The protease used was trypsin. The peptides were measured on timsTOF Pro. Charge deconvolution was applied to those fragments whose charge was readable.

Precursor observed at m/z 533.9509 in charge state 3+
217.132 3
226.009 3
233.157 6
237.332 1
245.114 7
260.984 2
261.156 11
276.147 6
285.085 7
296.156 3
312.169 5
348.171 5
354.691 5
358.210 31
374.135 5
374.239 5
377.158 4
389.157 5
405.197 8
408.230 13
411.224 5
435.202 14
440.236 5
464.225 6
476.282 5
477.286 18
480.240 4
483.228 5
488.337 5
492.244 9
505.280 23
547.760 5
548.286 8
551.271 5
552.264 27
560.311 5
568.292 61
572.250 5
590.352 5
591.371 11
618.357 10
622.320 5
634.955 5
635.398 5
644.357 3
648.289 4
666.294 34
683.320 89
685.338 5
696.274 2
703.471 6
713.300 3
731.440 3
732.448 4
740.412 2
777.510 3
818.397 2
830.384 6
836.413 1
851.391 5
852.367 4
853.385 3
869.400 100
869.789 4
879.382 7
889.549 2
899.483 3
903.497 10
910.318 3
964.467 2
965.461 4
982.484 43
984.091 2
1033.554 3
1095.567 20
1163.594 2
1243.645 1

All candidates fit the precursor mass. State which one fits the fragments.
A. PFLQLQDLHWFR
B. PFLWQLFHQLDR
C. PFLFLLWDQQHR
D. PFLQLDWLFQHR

Result: C, PFLFLLWDQQHR.

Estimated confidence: almost certain, 99%
Labelled peaks: a2 = 217.132, b3 = 358.210, int. FLF = 408.230, y6^2 = 435.202, y3 = 440.236, a4 = 477.286, y7-NH3^2 = 483.228, b4 = 505.280, y8^2 = 548.286, y4-NH3 = 551.271, y4 = 568.292, b5 = 618.357, y5-NH3 = 666.294, y5 = 683.320, b6 = 731.440, y6-H2O = 851.391, y6-NH3 = 852.367, y6 = 869.400, y7-H2O = 964.467, y7-NH3 = 965.461, y7 = 982.484, y8 = 1095.567